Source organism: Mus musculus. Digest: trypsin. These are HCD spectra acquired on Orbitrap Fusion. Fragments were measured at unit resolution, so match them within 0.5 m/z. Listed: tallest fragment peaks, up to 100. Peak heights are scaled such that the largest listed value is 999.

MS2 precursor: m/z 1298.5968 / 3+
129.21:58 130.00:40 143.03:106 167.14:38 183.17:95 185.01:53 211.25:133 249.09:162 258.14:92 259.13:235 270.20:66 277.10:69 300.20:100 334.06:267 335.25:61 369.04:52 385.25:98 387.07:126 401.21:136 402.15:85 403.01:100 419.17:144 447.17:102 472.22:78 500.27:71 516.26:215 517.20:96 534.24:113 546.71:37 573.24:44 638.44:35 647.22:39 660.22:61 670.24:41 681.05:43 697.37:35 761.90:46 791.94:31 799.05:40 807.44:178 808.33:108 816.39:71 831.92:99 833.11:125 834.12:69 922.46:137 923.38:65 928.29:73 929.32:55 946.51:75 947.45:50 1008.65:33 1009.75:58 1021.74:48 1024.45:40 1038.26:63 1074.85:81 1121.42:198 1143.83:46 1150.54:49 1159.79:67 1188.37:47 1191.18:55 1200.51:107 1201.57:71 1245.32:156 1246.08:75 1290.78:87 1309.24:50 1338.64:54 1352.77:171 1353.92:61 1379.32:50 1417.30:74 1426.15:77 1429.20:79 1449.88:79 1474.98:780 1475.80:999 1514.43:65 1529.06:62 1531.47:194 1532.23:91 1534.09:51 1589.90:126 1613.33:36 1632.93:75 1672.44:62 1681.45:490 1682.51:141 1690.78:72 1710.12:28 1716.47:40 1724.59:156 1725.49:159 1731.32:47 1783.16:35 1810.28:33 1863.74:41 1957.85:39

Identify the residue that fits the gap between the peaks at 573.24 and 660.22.
The gap amounts to 86.98; the matching residue is serine (S) at residue mass 87.03.

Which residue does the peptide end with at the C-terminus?
Arginine (R).

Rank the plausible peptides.
* EFGISPSDIPFSQGGGSRPDLSPSYDYDDFSPSITR - very high, 99%

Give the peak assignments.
{"y27^2": 1474.98, "b3": 334.06, "b2-H2O or y2-NH3": 259.13, "b5-H2O": 516.26, "y28^2": 1531.47, "y7": 807.44, "y25^2": 1352.77, "a2": 249.09, "y23^2": 1245.32, "y32^2": 1724.59, "a4": 419.17, "y8": 922.46, "b5": 534.24, "y7 isotope": 808.33, "y10": 1200.51, "b4": 447.17, "y14^2": 831.92, "b5-H2O isotope": 517.20, "y2-H2O": 258.14, "b27^2": 1429.20, "y26^2": 1426.15, "b9": 946.51, "y10 isotope": 1201.57, "b2": 277.10, "y20^2": 1159.79, "y8 isotope": 923.38, "y6": 660.22, "b26-H2O^2": 1338.64, "y24^2": 1309.24, "b9 isotope": 947.45, "y5": 573.24}

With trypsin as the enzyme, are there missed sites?
No missed cleavages.